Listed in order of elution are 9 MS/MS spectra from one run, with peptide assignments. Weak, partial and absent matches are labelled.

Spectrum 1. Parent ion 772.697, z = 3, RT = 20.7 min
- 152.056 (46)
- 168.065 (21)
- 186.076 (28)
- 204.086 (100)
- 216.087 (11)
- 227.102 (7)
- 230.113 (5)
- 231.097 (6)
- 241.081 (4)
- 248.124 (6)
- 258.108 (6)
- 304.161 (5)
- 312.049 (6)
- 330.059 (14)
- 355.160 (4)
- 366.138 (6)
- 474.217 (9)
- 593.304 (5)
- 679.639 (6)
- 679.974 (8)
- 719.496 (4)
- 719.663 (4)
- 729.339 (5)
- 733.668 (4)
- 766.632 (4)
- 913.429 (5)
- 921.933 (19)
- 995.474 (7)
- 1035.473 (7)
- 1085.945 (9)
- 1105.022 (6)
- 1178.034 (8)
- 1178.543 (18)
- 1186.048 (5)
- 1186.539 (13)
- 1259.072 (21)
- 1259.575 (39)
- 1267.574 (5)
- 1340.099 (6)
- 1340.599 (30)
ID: EKGAPPPGEPGLSHSGSEQPEQT, weak
Observed mass: 2315.069 Da
Ions assigned: 248.124 (y2); 474.217 (y4); 921.933 (b19^2+); 230.113 (y2-H2O); 231.097 (y2-NH3); 913.429 (b19-NH3^2+)

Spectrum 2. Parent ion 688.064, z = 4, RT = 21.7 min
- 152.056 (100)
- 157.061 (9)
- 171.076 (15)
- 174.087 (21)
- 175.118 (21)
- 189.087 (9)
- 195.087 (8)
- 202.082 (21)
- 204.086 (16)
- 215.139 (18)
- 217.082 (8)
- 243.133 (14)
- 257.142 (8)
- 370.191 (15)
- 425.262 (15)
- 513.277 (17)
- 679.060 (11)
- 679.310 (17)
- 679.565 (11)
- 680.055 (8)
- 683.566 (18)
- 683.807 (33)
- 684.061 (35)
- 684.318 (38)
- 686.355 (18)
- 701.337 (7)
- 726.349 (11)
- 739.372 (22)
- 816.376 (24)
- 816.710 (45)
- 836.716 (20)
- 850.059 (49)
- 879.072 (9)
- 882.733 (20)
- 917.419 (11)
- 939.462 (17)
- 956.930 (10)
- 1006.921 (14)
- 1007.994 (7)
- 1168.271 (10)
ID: NSTSEESHDEDEIRPVQQQDLHR, strong
Modifications: none
Intensity explained: 46%
Observed mass: 2748.227 Da
Ions assigned: 175.118 (y1); 425.262 (y3); 939.462 (y15^2+); 1007.994 (y16^2+); 701.337 (y17^3+); 816.376 (y20^3+); 850.059 (y21^3+); 879.072 (y22^3+); 202.082 (b2); 174.087 (a2); 683.566 (precursor-H2O^4+); 683.807 (precursor-NH3^4+); 684.061 (precursor-NH3^4+ isotope); 684.318 (precursor-NH3^4+ 2nd isotope); 816.710 (y20^3+ isotope)

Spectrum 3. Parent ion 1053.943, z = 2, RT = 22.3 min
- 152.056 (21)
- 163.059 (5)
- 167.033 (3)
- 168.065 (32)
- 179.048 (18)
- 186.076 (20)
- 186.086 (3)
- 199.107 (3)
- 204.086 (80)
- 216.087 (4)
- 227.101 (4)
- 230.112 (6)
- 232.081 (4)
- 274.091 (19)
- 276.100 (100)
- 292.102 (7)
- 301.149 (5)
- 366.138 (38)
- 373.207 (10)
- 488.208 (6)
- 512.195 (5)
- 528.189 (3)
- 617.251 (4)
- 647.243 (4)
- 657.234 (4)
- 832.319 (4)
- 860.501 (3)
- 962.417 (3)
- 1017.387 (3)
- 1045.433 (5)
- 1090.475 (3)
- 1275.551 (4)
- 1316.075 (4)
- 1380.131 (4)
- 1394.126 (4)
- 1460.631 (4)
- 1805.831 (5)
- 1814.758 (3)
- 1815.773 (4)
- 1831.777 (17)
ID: TQAFQEQEQGQGQGQGEPC[Carbamidomethyl], strong
Modifications: carbamidomethylation on C19
Intensity explained: 38%
Observed mass: 2105.871 Da
Ions assigned: 179.048 (y1); 276.100 (y2); 647.243 (y6); 832.319 (y8); 230.112 (b2); 301.149 (b3); 962.417 (b8); 1090.475 (b9); 1275.551 (b11); 1460.631 (b13); 1831.777 (b17); 1814.758 (b17-NH3); 1045.433 (precursor-NH3^2+); 1815.773 (b17-NH3 isotope)

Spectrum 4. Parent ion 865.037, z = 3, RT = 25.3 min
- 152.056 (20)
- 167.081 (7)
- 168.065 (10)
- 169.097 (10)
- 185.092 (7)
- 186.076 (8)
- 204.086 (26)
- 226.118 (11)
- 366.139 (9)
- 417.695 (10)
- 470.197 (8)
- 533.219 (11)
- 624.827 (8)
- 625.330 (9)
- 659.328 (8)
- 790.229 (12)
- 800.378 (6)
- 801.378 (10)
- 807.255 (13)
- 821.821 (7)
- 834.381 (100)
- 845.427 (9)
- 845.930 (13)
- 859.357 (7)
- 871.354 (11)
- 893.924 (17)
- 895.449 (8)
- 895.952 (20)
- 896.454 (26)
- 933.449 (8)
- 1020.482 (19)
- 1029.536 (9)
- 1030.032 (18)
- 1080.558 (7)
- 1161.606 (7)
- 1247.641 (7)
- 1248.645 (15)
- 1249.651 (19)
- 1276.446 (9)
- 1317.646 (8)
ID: SDNSGC[Carbamidomethyl]DAPGNSNPSLSVPSSAESEK, weak
Observed mass: 2592.089 Da
Ions assigned: 834.381 (y8); 417.695 (y8^2+); 933.449 (y9); 1020.482 (y10); 1317.646 (y13); 659.328 (y13^2+); 893.924 (y18^2+); 807.255 (b8); 1276.446 (b13); 790.229 (b8-NH3); 859.357 (precursor-NH3^3+); 226.118 (APG internal); 470.197 (PGNSN internal)

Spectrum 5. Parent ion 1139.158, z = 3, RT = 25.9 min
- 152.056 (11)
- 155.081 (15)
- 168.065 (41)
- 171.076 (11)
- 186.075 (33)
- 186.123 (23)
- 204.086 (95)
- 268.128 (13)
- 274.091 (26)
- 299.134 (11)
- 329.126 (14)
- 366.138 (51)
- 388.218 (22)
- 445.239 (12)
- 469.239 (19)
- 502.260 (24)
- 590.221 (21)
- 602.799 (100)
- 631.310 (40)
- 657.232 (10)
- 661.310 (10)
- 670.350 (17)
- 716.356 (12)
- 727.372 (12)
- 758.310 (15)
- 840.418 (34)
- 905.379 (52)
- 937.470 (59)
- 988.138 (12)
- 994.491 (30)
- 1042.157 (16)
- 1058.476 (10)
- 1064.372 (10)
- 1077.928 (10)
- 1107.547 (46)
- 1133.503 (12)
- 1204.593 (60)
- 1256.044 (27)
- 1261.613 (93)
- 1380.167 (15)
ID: DEGKC[Carbamidomethyl]PAFPNSC[Carbamidomethyl]TC[Carbamidomethyl]TQDSVGPP[Oxidation]GPP[Oxidation]GPAGGP[Oxidation]GAK, weak
Observed mass: 3414.452 Da
Ions assigned: 388.218 (y4); 445.239 (y5); 502.260 (y6); 670.350 (y8); 727.372 (y9); 840.418 (y10); 937.470 (y11); 469.239 (y11^2+); 994.491 (y12); 1107.547 (y13); 1204.593 (y14); 602.799 (y14^2+); 1261.613 (y15); 631.310 (y15^2+); 1256.044 (y26^2+); 590.221 (b5); 758.310 (b7); 905.379 (b8); 1077.928 (b19^2+); 155.081 (GP internal); 171.076 (P[Oxidation]G internal); 186.123 (GK internal); 268.128 (GPP[Oxidation] internal); 299.134 (PNS internal); 329.126 (C[Carbamidomethyl]PA internal)

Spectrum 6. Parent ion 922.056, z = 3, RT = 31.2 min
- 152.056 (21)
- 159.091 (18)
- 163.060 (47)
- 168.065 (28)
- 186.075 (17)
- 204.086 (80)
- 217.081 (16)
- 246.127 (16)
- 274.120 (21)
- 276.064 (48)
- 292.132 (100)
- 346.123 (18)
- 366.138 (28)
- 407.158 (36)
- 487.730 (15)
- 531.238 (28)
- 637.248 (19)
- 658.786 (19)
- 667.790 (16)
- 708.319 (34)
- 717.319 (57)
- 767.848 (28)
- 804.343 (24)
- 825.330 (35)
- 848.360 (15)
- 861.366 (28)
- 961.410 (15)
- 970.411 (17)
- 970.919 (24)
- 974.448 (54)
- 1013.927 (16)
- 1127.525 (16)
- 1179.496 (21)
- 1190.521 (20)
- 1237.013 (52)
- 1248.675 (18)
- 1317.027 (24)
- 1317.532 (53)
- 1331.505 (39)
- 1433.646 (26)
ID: KC[Carbamidomethyl]NQWSGLSEGSVTC[Carbamidomethyl]SSASTTEDC[Carbamidomethyl]I, very strong
Modifications: carbamidomethylation on C2, carbamidomethylation on C15 and carbamidomethylation on C24
Intensity explained: 76%
Observed mass: 2763.146 Da
Ions assigned: 292.132 (y2); 407.158 (y3); 637.248 (y5); 825.330 (y7); 1331.505 (y12); 531.238 (b4); 717.319 (b5); 804.343 (b6); 861.366 (b7); 974.448 (b8); 487.730 (b8^2+); 1190.521 (b10); 667.790 (b12^2+); 1433.646 (b13); 767.848 (b14^2+); 970.411 (b18^2+); 1013.927 (b19^2+); 1179.496 (b22^2+); 1237.013 (b23^2+); 1317.027 (b24^2+); 274.120 (y2-H2O); 658.786 (b12-H2O^2+); 708.319 (b13-H2O^2+); 961.410 (b18-H2O^2+); 217.081 (SE internal); 276.064 (DC[Carbamidomethyl] internal); 346.123 (TED internal); 159.091 (Imm-W); 970.919 (b18^2+ isotope); 1317.532 (b24^2+ isotope)

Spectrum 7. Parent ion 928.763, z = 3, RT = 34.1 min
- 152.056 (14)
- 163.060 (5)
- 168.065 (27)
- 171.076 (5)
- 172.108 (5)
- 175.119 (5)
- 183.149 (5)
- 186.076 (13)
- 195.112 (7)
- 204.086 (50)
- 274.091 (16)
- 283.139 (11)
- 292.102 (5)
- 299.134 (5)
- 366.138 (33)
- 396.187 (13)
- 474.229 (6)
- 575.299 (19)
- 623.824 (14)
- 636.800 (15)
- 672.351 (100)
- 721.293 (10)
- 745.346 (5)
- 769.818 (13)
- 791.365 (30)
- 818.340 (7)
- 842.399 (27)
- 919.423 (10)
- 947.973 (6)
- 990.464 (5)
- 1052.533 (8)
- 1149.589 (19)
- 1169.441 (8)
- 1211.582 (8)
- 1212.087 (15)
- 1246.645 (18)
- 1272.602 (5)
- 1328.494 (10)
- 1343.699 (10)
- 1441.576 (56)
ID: DSNDSASQHQEELPPPPLPPGWEEK, strong
Modifications: none
Intensity explained: 50%
Observed mass: 2783.267 Da
Ions assigned: 745.346 (y6); 842.399 (y7); 1052.533 (y9); 1149.589 (y10); 575.299 (y10^2+); 1246.645 (y11); 623.824 (y11^2+); 1343.699 (y12); 672.351 (y12^2+); 1328.494 (b12); 1441.576 (b13); 721.293 (b13^2+); 769.818 (b14^2+); 818.340 (b15^2+); 195.112 (PP internal)

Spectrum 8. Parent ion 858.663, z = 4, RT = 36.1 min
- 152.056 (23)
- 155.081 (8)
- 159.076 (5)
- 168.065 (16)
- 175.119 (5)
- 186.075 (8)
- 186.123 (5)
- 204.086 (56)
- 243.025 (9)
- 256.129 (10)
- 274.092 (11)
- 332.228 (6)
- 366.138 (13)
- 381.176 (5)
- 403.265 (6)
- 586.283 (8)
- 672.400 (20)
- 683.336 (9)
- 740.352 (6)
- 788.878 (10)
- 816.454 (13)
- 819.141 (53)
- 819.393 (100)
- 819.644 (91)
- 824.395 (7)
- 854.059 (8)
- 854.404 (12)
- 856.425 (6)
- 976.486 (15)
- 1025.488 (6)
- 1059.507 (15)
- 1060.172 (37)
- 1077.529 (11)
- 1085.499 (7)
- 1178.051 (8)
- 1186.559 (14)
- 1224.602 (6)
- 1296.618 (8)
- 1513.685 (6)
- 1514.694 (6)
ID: TGPPADSSKPIGPDDAIDALSSDFTC[Carbamidomethyl]GSPTAAGKK, strong
Modifications: carbamidomethylation on C26
Intensity explained: 59%
Observed mass: 3430.623 Da
Ions assigned: 332.228 (y3); 403.265 (y4); 672.400 (y7); 816.454 (y9); 976.486 (y10); 1077.529 (y11); 1224.602 (y12); 1513.685 (y15); 1059.507 (y32^3+); 819.141 (y33^4+); 159.076 (b2); 256.129 (b3); 1178.051 (b24^2+); 854.404 (precursor-NH3^4+); 381.176 (PPAD internal); 586.283 (PADSSK internal); 819.393 (y33^4+ isotope); 819.644 (y33^4+ 2nd isotope); 1514.694 (y15 isotope)

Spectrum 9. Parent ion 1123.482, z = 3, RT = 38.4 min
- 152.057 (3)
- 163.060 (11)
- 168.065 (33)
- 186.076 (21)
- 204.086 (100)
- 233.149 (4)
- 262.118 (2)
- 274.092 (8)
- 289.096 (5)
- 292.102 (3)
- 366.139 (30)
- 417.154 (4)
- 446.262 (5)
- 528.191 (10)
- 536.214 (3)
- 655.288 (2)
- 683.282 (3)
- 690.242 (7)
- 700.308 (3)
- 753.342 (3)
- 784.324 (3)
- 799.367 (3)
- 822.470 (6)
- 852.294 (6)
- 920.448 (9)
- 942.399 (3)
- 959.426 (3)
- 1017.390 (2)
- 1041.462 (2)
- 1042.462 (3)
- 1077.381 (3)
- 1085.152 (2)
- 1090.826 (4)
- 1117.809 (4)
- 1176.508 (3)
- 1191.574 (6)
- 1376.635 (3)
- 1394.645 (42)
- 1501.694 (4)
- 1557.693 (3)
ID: C[Carbamidomethyl]QQPRT[Phospho]PS[Phospho]PLVLEGTIEQSS[Phospho]PPLS[Phospho]PTTK, very weak or C[Carbamidomethyl]QQPRT[Phospho]PS[Phospho]PLVLEGTIEQS[Phospho]SPPLS[Phospho]PTTK, very weak
These differ only in where the modification sits.
Observed mass: 3367.424 Da
Ions assigned for the first candidate: 446.262 (y4); 920.448 (y8); 289.096 (b2); 417.154 (b3); 822.470 (y8-H3PO4); 753.342 (b6-H3PO4); 1017.390 (b8-H3PO4); 1090.826 (precursor-H3PO4^3+); 1117.809 (precursor-NH3^3+)

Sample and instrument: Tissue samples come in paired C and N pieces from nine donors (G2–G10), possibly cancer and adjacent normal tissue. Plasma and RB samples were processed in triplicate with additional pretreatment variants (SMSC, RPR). Cleaved with trypsin. Fragmentation type: HCD.